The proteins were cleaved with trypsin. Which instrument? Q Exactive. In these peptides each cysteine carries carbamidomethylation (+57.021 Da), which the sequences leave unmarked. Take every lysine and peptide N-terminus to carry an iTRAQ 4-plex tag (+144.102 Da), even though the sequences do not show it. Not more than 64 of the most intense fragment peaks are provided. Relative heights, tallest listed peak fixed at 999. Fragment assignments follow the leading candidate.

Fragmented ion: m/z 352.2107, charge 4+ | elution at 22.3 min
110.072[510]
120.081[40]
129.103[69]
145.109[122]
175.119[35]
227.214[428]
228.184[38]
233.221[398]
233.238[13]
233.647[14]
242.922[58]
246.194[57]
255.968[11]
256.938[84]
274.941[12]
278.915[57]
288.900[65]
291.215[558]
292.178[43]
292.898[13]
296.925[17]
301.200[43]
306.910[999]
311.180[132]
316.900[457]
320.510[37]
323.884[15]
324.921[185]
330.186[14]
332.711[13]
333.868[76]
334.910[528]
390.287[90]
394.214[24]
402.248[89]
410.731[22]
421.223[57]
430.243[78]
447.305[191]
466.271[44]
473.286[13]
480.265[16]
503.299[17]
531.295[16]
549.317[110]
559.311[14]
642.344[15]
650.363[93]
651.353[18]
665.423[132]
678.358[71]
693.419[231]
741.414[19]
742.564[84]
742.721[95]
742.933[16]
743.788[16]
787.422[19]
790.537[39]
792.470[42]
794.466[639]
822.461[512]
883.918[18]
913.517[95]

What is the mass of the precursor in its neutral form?
1404.814 Da, found by subtracting 1.00728 from the m/z and multiplying the difference by 4.

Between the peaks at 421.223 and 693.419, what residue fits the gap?
With a residue mass of 272.197, lysine (K) with an iTRAQ 4-plex tag matches the gap of 272.196.

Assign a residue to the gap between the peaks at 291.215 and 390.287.
Measured gap 99.072 versus residue mass 99.068: a match to valine (V).

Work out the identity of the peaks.
* 291.215 = y1 +K
* 390.287 = y2 +V
* 447.305 = y3 +G
* 292.178 = b1 +F
* 421.223 = b2 +E
* 693.419 = b3 +K
* 822.461 = b4 +E
* 480.265 = b5^2+ +H
* 320.510 = b5^3+
* 549.317 = y7-NH3^2+
* 665.423 = a3
* 794.466 = a4
* 531.295 = int. EKE
* 110.072 = Imm-H
* 120.081 = Imm-F
* 145.109 = cleaved tag

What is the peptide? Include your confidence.
FEKEHGVK
Posterior probability: 0.99
Alternative assignments: none in contention

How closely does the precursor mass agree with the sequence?
Calculation gives m/z 352.2095, hence an error of +3.3 ppm.

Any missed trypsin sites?
The chain stayed uncut after K3, which makes 1.